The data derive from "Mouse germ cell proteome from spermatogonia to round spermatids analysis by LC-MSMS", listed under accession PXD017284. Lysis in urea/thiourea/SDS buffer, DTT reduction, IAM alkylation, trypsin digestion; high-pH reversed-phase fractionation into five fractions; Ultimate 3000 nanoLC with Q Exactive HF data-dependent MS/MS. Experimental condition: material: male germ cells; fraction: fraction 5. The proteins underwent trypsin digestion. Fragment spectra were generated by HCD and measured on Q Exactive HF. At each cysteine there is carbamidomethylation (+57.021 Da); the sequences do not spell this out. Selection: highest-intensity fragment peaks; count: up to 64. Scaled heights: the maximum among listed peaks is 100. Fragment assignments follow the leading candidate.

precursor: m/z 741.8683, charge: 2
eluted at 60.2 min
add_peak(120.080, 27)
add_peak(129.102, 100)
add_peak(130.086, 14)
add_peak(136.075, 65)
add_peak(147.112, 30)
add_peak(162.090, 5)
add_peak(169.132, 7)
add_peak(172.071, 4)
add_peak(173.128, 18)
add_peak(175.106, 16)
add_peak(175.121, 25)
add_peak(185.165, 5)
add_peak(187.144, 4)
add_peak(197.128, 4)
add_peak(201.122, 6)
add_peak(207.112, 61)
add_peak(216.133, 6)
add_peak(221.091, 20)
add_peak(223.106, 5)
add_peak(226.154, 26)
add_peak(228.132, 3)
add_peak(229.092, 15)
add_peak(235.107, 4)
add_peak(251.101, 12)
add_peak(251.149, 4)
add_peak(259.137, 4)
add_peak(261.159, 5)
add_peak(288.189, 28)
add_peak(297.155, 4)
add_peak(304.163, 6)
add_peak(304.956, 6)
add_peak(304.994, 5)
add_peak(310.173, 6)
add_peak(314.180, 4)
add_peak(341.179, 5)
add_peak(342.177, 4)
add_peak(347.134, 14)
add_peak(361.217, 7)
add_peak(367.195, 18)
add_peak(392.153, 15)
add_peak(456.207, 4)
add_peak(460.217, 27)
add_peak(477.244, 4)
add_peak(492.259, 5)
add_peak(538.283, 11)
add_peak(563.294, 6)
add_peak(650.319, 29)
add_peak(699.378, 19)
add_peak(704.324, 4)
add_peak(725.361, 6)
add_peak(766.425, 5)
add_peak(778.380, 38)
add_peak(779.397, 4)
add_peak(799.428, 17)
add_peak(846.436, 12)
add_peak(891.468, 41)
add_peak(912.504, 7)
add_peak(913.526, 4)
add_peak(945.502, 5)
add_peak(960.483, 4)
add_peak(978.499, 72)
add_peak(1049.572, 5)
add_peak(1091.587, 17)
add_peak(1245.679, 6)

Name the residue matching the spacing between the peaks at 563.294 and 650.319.
The gap is 87.025, which matches serine (S), residue mass 87.032.

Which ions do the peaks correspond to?
175.121: y1
361.217: y3
492.259: y4
563.294: y5
650.319: y6
778.380: y7
891.468: y8
978.499: y9
1091.587: y10
221.091: b2
392.153: b4
960.483: y9-H2O
229.092: internal GGN
342.177: internal GGNL
136.075: imm Y

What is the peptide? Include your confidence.
YGGNLSLQSAMSVR
Assignment confidence: 0.99

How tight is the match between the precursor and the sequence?
-5.1 ppm, based on a calculated m/z of 741.8721.

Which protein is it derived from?
DDB1- and CUL4-associated factor 5 (Dcaf5, Q80T85), residues 227 to 240.